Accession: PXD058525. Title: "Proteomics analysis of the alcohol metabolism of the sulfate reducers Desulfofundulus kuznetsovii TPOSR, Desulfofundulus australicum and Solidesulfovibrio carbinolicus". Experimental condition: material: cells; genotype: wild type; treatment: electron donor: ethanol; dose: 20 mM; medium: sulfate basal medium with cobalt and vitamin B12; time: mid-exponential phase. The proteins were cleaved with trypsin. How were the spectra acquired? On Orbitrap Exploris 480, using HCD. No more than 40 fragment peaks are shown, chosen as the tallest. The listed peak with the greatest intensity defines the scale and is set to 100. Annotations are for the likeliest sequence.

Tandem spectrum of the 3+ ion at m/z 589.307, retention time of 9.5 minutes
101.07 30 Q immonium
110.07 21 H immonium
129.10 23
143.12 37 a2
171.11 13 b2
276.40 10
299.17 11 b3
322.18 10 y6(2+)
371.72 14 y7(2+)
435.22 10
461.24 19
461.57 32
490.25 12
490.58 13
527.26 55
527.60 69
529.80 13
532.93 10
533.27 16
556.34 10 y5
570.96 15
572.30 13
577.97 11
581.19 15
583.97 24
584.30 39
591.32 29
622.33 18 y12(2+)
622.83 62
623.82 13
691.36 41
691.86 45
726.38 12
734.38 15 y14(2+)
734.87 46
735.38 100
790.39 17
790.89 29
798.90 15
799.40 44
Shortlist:
  GLQSHGESVEVSPAGRR, probability 0.90
Formula: C72H120N26O26
Calculated mass: 1764.8867 Da
Stretches of unproven order: G1-L2, S4-H5, G6-E10, P13-R17